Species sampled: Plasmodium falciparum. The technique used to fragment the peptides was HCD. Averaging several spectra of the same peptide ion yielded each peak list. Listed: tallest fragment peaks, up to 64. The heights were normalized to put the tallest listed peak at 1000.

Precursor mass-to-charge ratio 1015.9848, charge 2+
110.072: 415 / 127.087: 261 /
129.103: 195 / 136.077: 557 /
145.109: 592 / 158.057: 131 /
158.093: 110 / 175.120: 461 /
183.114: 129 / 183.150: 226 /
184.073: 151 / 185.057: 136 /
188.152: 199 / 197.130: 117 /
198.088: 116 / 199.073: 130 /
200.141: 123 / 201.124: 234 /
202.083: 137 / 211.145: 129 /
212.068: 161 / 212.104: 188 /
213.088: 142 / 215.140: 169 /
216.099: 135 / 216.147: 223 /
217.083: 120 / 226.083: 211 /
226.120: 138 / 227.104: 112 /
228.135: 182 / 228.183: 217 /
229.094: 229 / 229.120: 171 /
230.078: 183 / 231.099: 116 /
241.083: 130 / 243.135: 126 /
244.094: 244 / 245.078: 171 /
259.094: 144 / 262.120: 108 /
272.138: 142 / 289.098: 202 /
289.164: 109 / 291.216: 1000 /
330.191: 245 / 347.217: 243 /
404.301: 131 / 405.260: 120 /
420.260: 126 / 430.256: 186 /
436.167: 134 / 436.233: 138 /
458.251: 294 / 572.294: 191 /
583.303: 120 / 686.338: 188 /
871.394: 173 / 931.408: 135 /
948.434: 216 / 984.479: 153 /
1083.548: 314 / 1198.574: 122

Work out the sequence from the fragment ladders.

The precursor sits at m/z 1015.9848 with charge 2+, so the neutral mass is 2029.955 Da.

The y series is read from the C-terminus and starts from water plus a proton (19.018):
y1 175.120: +156.102 = R
y2 289.164: +114.044 = N
y3 436.233: +147.069 = F
y4 583.303: +147.070 = F
y ion 871.394: +288.091 = a gap of unknown composition
y ion 984.479: +113.085 = L/I
y ion 1083.548: +99.069 = V
y ion 1198.574: +115.026 = D
The gap from the last y ion to the whole peptide (MH+) is 832.39, which corresponds to a gap of unknown composition

Series: b; read from: N-terminus; start: a proton (1.007):
b1 216.147: +215.140 = A with the terminal +144.10
b2 330.191: +114.044 = N
b3 458.251: +128.060 = Q
b4 572.294: +114.043 = N
b5 686.338: +114.044 = N
b7 948.434: +262.096 = a gap that fits D + F, or M + M (order open)

Given the precursor mass, the b ion at 686.338 and the y ion at 1198.574 break bonds that are 147.06 apart: F

Reading, N- to C-terminus: (itraq4)-ANQNNFDVL[gap 288.091]FFNR (unresolved stretches are given as masses). L stands for leucine or isoleucine, which have the same mass.

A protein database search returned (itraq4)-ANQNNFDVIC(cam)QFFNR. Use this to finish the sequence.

C(cam)Q weighs 288.089, for the gap of 288.091.
The peptide's calculated mass is 2029.955 Da.

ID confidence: 0.99
Peak identities:
m/z 145.109: intact tag
m/z 158.093: y1-NH3
m/z 175.120: y1
m/z 188.152: a1
m/z 216.147: b1
m/z 272.138: y2-NH3
m/z 289.164: y2
m/z 330.191: b2
m/z 430.256: a3
m/z 436.167: C(cam)QF internal
m/z 436.233: y3
m/z 458.251: b3
m/z 572.294: b4
m/z 583.303: y4
m/z 686.338: b5
m/z 871.394: y6
m/z 931.408: b7-NH3
m/z 948.434: b7
m/z 984.479: y7
m/z 1083.548: y8
m/z 1198.574: y9